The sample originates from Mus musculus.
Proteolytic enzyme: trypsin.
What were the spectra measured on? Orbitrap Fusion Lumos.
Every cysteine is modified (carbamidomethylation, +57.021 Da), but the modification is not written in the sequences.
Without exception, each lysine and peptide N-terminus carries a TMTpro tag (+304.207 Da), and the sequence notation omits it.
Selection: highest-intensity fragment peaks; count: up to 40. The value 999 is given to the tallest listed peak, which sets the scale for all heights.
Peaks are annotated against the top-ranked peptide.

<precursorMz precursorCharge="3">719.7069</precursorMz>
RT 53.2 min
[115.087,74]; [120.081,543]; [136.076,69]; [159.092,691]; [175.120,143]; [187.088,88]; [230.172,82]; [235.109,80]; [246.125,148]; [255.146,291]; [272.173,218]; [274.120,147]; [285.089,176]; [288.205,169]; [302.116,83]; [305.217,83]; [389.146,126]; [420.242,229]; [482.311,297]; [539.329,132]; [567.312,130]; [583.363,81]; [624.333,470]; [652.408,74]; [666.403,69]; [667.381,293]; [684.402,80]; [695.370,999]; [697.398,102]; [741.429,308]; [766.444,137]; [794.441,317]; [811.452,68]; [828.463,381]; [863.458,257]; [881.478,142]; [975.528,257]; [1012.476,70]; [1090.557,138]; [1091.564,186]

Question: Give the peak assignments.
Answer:
y1: 175.120
y2: 272.173
y4: 482.311
y5: 583.363
y6: 684.402
y7: 741.429
y8: 828.463
y9: 975.528
y10: 1090.557
b1: 420.242
b2: 567.312
b3: 624.333
b4: 695.370
b5: 794.441
b6: 881.478
y2-NH3: 255.146
y6-H2O: 666.403
y6-NH3: 667.381
b6-H2O: 863.458
a5: 766.444
int. FS: 235.109
int. SW-CO: 246.125
int. SW: 274.120
int. WD: 302.116
int. SWD: 389.146
immonium F: 120.081
immonium W: 159.092
whole tag: 305.217
y10 iso1: 1091.564

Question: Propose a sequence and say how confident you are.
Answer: DFGAVSWDFSGTTPLPR, probability 0.99

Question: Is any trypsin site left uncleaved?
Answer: No site was missed.

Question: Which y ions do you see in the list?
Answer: y1, y2, y4, y5, y6, y7, y8, y9 and y10.